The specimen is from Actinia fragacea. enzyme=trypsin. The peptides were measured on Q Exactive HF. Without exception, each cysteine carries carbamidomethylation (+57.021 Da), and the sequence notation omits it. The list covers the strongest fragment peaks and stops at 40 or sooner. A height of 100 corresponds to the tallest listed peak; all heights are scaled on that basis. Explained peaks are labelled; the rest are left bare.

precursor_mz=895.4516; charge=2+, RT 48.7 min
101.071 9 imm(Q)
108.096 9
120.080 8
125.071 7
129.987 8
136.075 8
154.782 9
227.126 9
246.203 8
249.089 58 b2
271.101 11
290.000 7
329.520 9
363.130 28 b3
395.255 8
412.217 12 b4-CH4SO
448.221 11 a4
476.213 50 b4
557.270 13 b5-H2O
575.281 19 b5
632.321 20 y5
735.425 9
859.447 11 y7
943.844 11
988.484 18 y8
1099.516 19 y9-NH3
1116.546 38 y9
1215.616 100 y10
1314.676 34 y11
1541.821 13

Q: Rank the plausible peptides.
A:
1. M[+15.9949]TNLVVQENIEQLDK - 99%

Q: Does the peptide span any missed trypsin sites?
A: The peptide contains none.

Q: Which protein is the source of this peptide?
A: Reticulocalbin-3 (LOC116295890, A0A6P8HTJ0, Actinia tenebrosa), residues 191 to 205.

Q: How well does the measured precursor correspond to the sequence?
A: That is an error of -2.3 ppm, since the calculated m/z is 895.4537.

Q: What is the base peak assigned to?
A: Identity of m/z 1215.616: y10 - the last 10 residues (VQENIEQLDK), charge 1+.